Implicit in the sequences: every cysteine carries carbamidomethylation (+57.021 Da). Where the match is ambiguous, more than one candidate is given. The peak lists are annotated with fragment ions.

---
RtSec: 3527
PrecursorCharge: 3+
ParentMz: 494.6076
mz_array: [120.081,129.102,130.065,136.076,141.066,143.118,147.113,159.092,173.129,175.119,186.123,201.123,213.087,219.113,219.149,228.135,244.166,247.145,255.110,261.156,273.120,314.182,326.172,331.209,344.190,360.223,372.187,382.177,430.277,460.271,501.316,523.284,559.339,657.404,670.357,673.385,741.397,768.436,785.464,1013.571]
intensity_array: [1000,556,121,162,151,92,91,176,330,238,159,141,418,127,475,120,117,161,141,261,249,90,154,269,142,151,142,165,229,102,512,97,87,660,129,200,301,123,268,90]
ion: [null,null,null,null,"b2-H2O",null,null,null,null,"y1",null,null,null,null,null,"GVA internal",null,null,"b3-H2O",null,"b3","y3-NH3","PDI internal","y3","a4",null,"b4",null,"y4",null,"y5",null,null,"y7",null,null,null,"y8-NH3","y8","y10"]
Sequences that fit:
- GTNVPDIQGVAVGVR 0.99
Modifications: none; Molecular formula: C63H108N20O21; Monoisotopic mass: 1480.7998 Da; Backbone bonds with an ion: 9 of 14; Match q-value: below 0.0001; Observed mass: 1480.801 Da

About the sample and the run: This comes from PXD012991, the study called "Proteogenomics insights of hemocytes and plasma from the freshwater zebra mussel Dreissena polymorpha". The sample material stems from Dreissena polymorpha. Enzymatic digestion was performed using trypsin. Data acquired on Q Exactive.